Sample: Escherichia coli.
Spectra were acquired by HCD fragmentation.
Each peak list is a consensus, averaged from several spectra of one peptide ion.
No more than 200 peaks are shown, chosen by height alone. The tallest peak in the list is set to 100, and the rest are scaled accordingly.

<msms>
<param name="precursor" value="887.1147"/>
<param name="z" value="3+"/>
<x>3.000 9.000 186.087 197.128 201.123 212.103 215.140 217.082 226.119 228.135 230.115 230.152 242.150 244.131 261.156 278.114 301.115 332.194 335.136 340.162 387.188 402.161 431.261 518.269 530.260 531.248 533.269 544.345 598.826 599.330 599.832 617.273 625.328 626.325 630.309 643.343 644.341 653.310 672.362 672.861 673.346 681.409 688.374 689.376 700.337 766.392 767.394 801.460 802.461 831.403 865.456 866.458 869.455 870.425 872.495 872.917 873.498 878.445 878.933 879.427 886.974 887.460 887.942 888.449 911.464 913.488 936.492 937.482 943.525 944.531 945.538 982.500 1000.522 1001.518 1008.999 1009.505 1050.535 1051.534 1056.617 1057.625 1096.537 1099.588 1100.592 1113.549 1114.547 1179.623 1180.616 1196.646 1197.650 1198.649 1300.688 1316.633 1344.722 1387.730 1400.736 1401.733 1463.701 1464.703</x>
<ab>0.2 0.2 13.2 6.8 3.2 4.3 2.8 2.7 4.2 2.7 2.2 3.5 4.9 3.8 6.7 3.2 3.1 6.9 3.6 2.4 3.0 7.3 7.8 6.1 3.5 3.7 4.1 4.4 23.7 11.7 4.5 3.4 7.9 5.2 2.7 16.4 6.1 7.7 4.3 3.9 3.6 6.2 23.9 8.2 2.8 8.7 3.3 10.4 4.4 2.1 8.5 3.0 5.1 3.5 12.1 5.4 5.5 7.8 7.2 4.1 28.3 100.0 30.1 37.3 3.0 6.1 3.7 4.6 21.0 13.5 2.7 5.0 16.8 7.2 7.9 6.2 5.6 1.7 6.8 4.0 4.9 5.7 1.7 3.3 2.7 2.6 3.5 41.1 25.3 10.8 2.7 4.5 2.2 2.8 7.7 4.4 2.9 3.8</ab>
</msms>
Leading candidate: NADTKLPNGANYGFPVSTMHIVANK
Reliability: 99%
Intensity explained: 45%
Protein's organism: Escherichia coli
Residues whose order the peaks leave open: N1-A2, P7-G9, T18-M19, N24-K25
Annotation: [(186.087, "b2+"), (197.128, "int(PV)"), (212.103, "int(PN)"), (217.082, "int(DT)"), (230.152, "int(TK)"), (244.131, "y2-NH3+"), (261.156, "y2+"), (278.114, "int(NY)"), (301.115, "b3+"), (332.194, "y3+"), (335.136, "int(NYG)"), (340.162, "int(PNGA)"), (402.161, "b4+"), (431.261, "y4+"), (530.260, "b5+"), (544.345, "y5+"), (598.826, "y11++"), (599.330, "y11++ isotope"), (599.832, "y11++ 2nd isotope"), (617.273, "int(PNGANY)"), (625.328, "b6-H2O+"), (626.325, "b6-H2O+ isotope"), (630.309, "b12++"), (643.343, "b6+"), (644.341, "b6+ isotope"), (653.310, "int(PVSTMH)"), (672.362, "y12++"), (672.861, "y12++ isotope"), (681.409, "y6+"), (911.464, "b9+"), (913.488, "y8+"), (982.500, "b10+"), (1000.522, "y9+"), (1001.518, "y9+ isotope"), (1008.999, "y19++"), (1009.505, "y19++ isotope"), (1096.537, "b11+"), (1099.588, "y10+"), (1100.592, "y10+ isotope"), (1179.623, "y11-NH3+"), (1180.616, "y11-NH3+ isotope"), (1196.646, "y11+"), (1197.650, "y11+ isotope"), (1198.649, "y11+ 2nd isotope"), (1316.633, "b13+"), (1400.736, "y13+"), (1401.733, "y13+ isotope"), (1463.701, "b14+"), (1464.703, "b14+ isotope")]